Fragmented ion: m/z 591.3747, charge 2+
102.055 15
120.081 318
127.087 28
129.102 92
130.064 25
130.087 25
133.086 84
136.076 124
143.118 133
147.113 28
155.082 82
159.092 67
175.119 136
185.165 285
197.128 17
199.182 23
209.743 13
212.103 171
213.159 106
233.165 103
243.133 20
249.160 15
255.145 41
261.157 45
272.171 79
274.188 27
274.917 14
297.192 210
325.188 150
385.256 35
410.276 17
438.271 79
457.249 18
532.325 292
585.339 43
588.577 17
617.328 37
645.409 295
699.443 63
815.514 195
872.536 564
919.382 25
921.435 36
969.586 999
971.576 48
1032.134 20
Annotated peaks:
m/z 969.59: y9
m/z 872.54: y8
m/z 120.08: F immonium
m/z 645.41: y5
m/z 532.33: y4
m/z 185.17: a2
m/z 815.51: y7
m/z 212.10: int. PGG
m/z 325.19: int. LPGG
m/z 175.12: y1
m/z 213.16: b2
m/z 155.08: int. PG
m/z 272.17: y2
m/z 438.27: int. PGGLL
m/z 585.34: int. PGGLLF
m/z 255.15: y2-NH3
m/z 385.26: y3
m/z 127.09: int. PG-CO
Assignment: VLPGGLLFLPR (0.99)
Modifications: none
Molecular formula: C58H96N14O12
Calculated monoisotopic mass: 1180.7332 Da
Matched intensity: 74%
Bonds covered: 8 of 10
Order not shown by the fragments: V1-L2, G5-L6

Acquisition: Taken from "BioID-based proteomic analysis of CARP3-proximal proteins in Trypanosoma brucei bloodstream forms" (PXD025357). Sample source (organism): Trypanosoma brucei. Sample conditions: material: cells; time: bloodstream form. The protease here was trypsin. For these measurements the instrument was Q Exactive. The software merged each recognised isotope cluster into one peak at charge 1.